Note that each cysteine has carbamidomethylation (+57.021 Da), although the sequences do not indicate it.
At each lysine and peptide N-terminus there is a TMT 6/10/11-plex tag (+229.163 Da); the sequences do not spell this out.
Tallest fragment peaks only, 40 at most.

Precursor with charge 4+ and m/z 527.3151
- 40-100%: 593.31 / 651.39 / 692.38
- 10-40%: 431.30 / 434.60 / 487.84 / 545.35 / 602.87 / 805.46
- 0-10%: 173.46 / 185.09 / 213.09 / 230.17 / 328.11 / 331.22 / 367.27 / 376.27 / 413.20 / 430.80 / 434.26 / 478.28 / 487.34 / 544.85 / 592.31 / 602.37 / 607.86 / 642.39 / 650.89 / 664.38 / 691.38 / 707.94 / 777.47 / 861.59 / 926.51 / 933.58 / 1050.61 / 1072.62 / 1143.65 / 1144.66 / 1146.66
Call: TFDVLPDDIQKK
Confidence: 0.99
Elemental formula: C88[13C]12H163N18[15N]3O27
Precursor error: -1.3 ppm
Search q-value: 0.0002
Protein's organism: Chaetomium thermophilum
Precursor neutral mass: 2105.231 Da
Order not fixed by the main ion series: none
Peak identities:
| m/z | ion |
|---|---|
| 651.39 | y(7)^2+ |
| 593.31 | b(3) |
| 692.38 | b(4) |
| 602.87 | y(6)^2+ |
| 545.35 | y(5)^2+ |
| 805.46 | b(5) |
| 434.60 | y(7)^3+ |
| 487.84 | y(4)^2+ |
| 431.30 | y(3)^2+ |
| 328.11 | PDD internal |
| 376.27 | y(1) |
| 230.17 | intact tag |
| 367.27 | y(2)^2+ |
| 664.38 | a(4) |
| 213.09 | PD internal |
| 777.47 | a(5) |
| 642.39 | y(7)-H2O^2+ |
| 185.09 | PD-CO internal |
| 707.94 | y(8)^2+ |
| 478.28 | b(2) |
| 331.22 | b(1) |
| 926.51 | PDDIQK internal |
| 861.59 | y(3) |

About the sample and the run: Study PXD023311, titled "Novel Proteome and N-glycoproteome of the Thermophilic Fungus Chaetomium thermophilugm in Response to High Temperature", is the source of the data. Species: Thermochaetoides thermophila. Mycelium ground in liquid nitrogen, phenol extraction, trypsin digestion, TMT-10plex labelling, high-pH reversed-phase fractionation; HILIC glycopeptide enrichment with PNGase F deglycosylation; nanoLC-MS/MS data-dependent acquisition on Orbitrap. Conditions of this sample: strain: CGMCC 3.17990; material: mycelium; medium: CCM medium; time: 3 days growth; temperature: 30, 50 and 55 °C mixed in one TMT set; fraction: 3. enzyme=trypsin. Instrument = Q Exactive Plus; fragmentation = HCD.